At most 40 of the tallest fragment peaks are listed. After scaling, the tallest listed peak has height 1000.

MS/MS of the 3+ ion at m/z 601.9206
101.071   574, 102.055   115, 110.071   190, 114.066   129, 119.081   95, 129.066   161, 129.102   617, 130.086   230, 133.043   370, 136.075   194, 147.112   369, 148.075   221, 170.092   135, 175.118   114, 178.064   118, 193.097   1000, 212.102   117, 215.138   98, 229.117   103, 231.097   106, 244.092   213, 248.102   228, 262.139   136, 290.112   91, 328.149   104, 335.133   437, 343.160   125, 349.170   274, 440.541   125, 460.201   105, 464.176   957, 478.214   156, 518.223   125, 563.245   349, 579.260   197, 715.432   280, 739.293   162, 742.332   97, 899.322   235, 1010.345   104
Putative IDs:
#1 [Carbamidomethyl]-YNEVLTQC[Carbamidomethyl]C[Carbamidomethyl]TESDK | more likely than not, 75%
Neutral mass: 1802.740 Da
Fragment matches: a1 (193.10), b3 (464.18), y1-H2O (129.10), immonium Q (101.07), b2 (335.13), immonium C(cam) (133.04), y1 (147.11), b4 (563.25), y3 (349.17), y7 (899.32), y1-NH3 (130.09), NE internal (244.09), y5 (579.26), immonium Y (136.08), y6 (739.29), y4 (478.21), y2 (262.14), NEV internal (343.16), immonium E (102.06), y4-NH3²⁺ (231.10), y4-H2O (460.20), y8-NH3 (1010.35), EV internal (229.12), LT internal (215.14)

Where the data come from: Species of origin: Rattus norvegicus. The study defines the protein composition of scent marks deposited by female rats and compares it with voided urine and clitoral gland extracts to identify the tissue origin of scent proteins. Samples come from Brown Norway and Wistar Han laboratory females and from wild-caught females, and were analysed by label-free quantitative proteomics. Experimental condition: method: nanoLC-MS/MS, data-dependent acquisition, label-free. Cleavage enzyme: trypsin.